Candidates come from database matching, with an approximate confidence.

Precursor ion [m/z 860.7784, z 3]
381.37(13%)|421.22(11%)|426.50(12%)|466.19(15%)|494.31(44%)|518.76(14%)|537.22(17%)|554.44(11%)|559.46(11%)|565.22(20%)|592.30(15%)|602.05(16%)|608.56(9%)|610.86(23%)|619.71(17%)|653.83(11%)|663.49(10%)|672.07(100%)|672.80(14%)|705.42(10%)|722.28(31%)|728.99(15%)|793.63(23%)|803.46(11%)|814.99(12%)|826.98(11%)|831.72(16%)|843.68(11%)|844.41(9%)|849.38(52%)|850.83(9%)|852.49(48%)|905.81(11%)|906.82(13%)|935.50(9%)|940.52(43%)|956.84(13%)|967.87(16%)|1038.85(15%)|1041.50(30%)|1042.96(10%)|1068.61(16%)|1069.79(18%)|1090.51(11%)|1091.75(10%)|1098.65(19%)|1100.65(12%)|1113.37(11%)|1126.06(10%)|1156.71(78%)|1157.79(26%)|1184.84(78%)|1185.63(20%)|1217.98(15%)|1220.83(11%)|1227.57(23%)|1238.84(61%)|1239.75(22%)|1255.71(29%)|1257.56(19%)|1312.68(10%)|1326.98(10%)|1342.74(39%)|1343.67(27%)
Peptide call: VLSTVDRPVGTLPM[Oxidation]YETLSSAEAK
Chance of being right: 0.99
PTMs: oxidation on M14
Monoisotopic mass: 2579.3153 Da
Precursor error: -0.7 ppm
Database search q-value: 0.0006
Taxon: Eubacterium limosum
Interpreted peaks:
- 592.30: y6
- 672.07: y12^2
- 705.42: y7
- 905.81: y17^2
- 935.50: y9
- 1038.85: b19^2
- 1041.50: y19^2
- 1090.51: y20^2
- 1098.65: y10
- 1184.84: y22^2
- 1217.98: b23^2
- 1220.83: b12-18
- 1227.57: y11-18
- 1238.84: b12
- 1239.75: b12+i
- 1342.74: y12
- 1343.67: y12+i

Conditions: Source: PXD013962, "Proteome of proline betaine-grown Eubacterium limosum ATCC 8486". Derived from Eubacterium limosum. Sample details: strain: ATCC 8486; material: cells; medium: defined medium with 50 mM proline betaine; treatment: growth substrate proline betaine. Digestion enzyme: trypsin. Run on Orbitrap Fusion. Expect fragment mass errors of up to 0.5 m/z.